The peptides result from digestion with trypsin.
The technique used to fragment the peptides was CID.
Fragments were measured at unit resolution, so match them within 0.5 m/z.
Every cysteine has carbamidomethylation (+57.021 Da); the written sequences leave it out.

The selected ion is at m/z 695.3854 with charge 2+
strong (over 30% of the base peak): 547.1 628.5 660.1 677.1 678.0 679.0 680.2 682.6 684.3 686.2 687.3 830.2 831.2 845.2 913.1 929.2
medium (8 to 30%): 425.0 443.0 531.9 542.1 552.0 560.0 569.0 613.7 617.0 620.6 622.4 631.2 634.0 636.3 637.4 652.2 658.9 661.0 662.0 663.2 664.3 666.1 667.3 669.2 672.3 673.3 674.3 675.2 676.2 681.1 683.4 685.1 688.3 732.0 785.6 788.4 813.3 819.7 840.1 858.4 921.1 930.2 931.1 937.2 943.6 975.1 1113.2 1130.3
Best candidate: EFALVDEVNIIK (confidence 0.50); EFAIVDEVNIIK (confidence 0.50)
Mass alone cannot separate the I and L versions.
Neutral mass: 1388.756 Da
Annotation (first sequence): {"443.0": "b4-H2O+", "542.1": "b5-H2O+", "560.0": "b5+", "686.2": "prec-H2O++", "830.2": "y7+", "831.2": "y7+ iso1", "929.2": "y8+", "930.2": "y8+ iso1", "1113.2": "y10+ or b10-NH3+", "1130.3": "b10+"}